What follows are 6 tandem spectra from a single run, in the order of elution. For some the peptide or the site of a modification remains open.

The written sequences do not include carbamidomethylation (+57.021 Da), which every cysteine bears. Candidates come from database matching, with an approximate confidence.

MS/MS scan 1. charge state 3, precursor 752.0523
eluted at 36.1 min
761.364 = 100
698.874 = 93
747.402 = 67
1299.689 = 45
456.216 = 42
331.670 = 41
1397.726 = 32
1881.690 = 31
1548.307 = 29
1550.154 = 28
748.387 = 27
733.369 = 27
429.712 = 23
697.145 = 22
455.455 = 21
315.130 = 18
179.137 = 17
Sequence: SPRDPHAPPPTQSSPALLTER - possible
Ions assigned: {"1299.689": "y12", "698.874": "y13(2+)", "747.402": "y14(2+)", "456.216": "b4", "761.364": "b7", "429.712": "b8(2+)", "733.369": "a7"}

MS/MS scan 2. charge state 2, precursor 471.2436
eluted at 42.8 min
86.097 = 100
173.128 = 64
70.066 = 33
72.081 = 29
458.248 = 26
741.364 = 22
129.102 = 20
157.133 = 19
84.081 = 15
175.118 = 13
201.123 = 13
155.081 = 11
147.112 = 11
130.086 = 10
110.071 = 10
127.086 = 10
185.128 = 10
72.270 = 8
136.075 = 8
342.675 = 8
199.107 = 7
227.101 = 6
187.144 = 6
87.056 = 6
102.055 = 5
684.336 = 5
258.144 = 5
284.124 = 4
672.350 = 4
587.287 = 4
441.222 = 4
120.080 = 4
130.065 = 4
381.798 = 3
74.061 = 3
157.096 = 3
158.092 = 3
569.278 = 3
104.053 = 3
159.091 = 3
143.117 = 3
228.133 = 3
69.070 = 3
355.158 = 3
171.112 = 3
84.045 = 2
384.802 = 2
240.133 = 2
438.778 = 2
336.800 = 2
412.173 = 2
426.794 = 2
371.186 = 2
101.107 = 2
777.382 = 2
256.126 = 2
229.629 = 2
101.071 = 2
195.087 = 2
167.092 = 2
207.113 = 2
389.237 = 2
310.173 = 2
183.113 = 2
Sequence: SLGPEPWR - confident
Chemical formula: C43H64N12O12
Theoretical neutral mass: 940.4767 Da
Explained intensity: 63%
Bonds covered: 5 of 7
Source protein: Glycine--tRNA ligase alpha subunit (glyQ, A0A0K2GF60)
Taxon: Nitrospira moscoviensis
Ions assigned: {"175.118": "y1", "458.248": "y3", "587.287": "y4", "684.336": "y5", "342.675": "y5(2+)", "741.364": "y6", "371.186": "y6(2+)", "201.123": "b2", "258.144": "b3", "158.092": "y1-17", "441.222": "y3-17", "569.278": "y4-18", "183.113": "b2-18", "240.133": "b3-18", "173.128": "a2", "127.086": "internal-GP-28", "143.117": "internal-LG-28", "155.081": "internal-GP", "171.112": "internal-LG", "199.107": "internal-PE-28", "227.101": "internal-PE", "284.124": "internal-GPE", "70.066": "immonium P", "84.045": "immonium E-18", "86.097": "immonium L/I", "102.055": "immonium E", "159.091": "immonium W"}

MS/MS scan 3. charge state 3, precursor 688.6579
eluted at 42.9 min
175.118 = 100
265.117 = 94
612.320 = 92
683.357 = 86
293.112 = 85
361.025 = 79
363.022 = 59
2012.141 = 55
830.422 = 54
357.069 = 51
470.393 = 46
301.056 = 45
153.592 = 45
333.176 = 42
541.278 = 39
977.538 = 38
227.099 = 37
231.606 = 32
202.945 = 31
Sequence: YEVTNHQYAQFAAATGHR - probable
Chemical formula: C91H130N28O28
Theoretical neutral mass: 2062.9609 Da
Explained intensity: 53%
Bonds covered: 6 of 17
Source protein: Sulfatase-modifying factor enzyme-like domain-containing protein (NITMOv2_3646, A0A0K2GGF1)
Taxon: Nitrospira moscoviensis
Ions assigned: {"175.118": "y1", "541.278": "y5", "612.320": "y6", "683.357": "y7", "830.422": "y8", "293.112": "b2", "333.176": "y7-18(2+)", "265.117": "a2"}

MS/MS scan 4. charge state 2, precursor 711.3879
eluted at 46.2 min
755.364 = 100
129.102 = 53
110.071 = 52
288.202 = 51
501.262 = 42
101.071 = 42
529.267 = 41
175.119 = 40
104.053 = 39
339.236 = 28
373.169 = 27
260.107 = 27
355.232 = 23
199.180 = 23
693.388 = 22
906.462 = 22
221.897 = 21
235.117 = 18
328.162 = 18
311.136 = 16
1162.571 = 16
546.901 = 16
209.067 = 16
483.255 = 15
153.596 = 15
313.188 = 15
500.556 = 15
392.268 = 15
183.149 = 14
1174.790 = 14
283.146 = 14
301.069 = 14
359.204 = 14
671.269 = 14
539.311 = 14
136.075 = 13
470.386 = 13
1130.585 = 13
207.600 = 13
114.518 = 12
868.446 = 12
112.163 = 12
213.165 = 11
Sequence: LIQAQIPEPEQR - probable
Chemical formula: C62H104N18O20
Theoretical neutral mass: 1420.7674 Da
Explained intensity: 31%
Bonds covered: 5 of 11
Source protein: Putative DeoR-family transcriptional regulator (NITMOv2_4137, A0A0K2GI39)
Taxon: Nitrospira moscoviensis
Ions assigned: {"175.119": "y1", "529.267": "y4", "755.364": "y6", "868.446": "y7", "355.232": "b3", "199.180": "a2", "313.188": "internal-IQA", "328.162": "internal-QAQ", "101.071": "immonium Q"}

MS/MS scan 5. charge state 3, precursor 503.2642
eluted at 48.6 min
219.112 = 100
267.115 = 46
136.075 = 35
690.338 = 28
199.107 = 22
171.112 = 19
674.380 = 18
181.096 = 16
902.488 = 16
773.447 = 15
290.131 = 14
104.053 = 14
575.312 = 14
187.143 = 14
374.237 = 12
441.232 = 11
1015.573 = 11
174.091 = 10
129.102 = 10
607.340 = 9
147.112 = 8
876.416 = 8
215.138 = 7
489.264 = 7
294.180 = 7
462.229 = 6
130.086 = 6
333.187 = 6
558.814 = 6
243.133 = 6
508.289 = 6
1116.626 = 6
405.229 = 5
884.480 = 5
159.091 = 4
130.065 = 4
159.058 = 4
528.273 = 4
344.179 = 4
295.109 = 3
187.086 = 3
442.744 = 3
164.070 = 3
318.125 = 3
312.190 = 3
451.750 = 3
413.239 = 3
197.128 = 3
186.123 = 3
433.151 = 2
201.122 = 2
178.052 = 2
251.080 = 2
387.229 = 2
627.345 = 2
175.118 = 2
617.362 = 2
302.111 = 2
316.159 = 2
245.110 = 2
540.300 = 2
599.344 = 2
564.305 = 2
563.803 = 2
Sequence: YMPTIEVGKDGGLK - confident
Chemical formula: C67H110N16O21S
Theoretical neutral mass: 1506.7752 Da
Explained intensity: 46%
Bonds covered: 10 of 13
Source protein: Rhamnogalacturonan lyase domain-containing protein (NITMOv2_3655, A0A0K2GHF5)
Taxon: Nitrospira moscoviensis
Ions assigned: {"147.112": "y1", "374.237": "y4", "489.264": "y5", "617.362": "y6", "674.380": "y7", "773.447": "y8", "387.229": "y8(2+)", "902.488": "y9", "451.750": "y9(2+)", "1015.573": "y10", "508.289": "y10(2+)", "1116.626": "y11", "558.814": "y11(2+)", "607.340": "y12(2+)", "405.229": "y12(3+)", "295.109": "b2", "129.102": "y1-18", "130.086": "y1-17", "599.344": "y6-18", "884.480": "y9-18", "442.744": "y9-18(2+)", "267.115": "a2", "294.180": "internal-PTI-18", "312.190": "internal-PTI", "344.179": "internal-TIE", "441.232": "internal-PTIE", "540.300": "internal-PTIEV", "104.053": "immonium M", "136.075": "immonium Y"}
Likely interfering peptide: MWDIETGR, charge 2, m/z 504.23; its peaks: y1 175.118, b2 318.125, y3 333.187, b3 433.151, y4 462.229, y5 575.312, y6 690.338, y7 876.416

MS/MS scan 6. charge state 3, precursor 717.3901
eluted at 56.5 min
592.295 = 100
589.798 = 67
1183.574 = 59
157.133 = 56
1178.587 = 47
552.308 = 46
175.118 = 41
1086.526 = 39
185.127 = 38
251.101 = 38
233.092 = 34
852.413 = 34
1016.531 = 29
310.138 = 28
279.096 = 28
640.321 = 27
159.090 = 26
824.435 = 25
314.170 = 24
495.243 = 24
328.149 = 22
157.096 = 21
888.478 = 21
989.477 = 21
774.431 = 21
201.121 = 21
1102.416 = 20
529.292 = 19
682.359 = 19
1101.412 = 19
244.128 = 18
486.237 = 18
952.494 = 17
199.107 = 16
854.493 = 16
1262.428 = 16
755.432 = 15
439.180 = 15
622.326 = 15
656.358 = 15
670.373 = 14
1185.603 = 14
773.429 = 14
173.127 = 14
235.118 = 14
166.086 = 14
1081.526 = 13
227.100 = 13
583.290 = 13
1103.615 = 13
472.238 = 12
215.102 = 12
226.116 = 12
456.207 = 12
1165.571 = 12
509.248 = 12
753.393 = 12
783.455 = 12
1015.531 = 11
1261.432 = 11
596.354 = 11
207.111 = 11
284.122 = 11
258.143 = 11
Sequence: AIIDKDVVIPPHTEIGYNR - confident
Chemical formula: C97H156N26O29
Theoretical neutral mass: 2149.1532 Da
Explained intensity: 40%
Bonds covered: 11 of 18
Source protein: Glucose-1-phosphate adenylyltransferase (glgC1, A0A0K2GD78)
Taxon: Nitrospira moscoviensis
Ions assigned: {"175.118": "y1", "509.248": "y4", "622.326": "y5", "852.413": "y7", "989.477": "y8", "495.243": "y8(2+)", "1086.526": "y9", "1183.574": "y10", "592.295": "y10(2+)", "185.127": "b2", "656.358": "b6", "755.432": "b7", "854.493": "b8", "486.237": "y8-18(2+)", "1165.571": "y10-18", "583.290": "y10-18(2+)", "640.321": "y11-17(2+)", "157.133": "a2", "314.170": "internal-DVV", "472.238": "internal-IDKD"}

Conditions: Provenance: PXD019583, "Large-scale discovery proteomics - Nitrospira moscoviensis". The sample analysed here came from Nitrospira moscoviensis. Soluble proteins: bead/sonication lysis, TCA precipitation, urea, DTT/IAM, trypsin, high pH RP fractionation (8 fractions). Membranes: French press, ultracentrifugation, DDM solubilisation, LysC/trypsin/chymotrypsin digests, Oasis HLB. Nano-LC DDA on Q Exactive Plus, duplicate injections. Proteins were proteolysed with trypsin.